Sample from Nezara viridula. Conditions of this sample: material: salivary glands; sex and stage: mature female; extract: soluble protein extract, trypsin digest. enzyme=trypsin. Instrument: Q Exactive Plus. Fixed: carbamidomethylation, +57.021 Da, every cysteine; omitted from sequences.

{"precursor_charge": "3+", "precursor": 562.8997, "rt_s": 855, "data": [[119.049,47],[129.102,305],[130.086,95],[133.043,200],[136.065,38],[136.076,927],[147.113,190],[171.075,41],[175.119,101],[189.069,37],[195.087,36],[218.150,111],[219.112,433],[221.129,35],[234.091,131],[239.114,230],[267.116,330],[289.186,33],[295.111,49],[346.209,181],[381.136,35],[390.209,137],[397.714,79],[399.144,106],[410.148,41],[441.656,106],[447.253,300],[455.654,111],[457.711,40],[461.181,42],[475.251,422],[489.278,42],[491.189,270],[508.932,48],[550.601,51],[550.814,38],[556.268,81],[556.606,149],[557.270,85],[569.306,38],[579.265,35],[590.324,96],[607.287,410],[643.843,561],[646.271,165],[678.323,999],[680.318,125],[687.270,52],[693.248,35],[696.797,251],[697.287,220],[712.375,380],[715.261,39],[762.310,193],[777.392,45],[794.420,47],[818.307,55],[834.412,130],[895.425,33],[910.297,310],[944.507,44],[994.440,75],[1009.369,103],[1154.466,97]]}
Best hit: YMTHCCGVACTGAAK
Confidence: very high
Next best: none close
Mods: only the fixed ones
Molecular formula: C67H107N21O22S4
Calculated monoisotopic mass: 1685.6782 Da
Mass error: -0.6 ppm
Intensity explained: 59%
Cleavages seen: 14 of 14
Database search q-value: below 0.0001
Protein: PABS domain-containing protein (NEZAVI_LOCUS11106, A0A9P0HGS0)
Protein positions: 311-325
Observed mass: 1685.677 Da
Order not shown by the fragments: none
Assigned peaks: y(1) (147.11), y(2) (218.15), y(3) (289.19), y(4) (346.21), y(5) (447.25), y(6) (607.29), y(7) (678.32), y(8) (777.39), y(9) (834.41), y(10) (994.44), y(11) (1154.47), y(12)(2+) (646.27), y(13)(2+) (696.80), y(14)(2+) (762.31), b(2) (295.11), b(4)(2+) (267.12), b(5) (693.25), b(7) (910.30), b(7)(2+) (455.65), b(8) (1009.37), y(1)-H2O (129.10), y(1)-NH3 (130.09), internal TH (239.11), internal THC-H2O (381.14), internal THC (399.14), imm. C(cam) (133.04), imm. Y (136.08)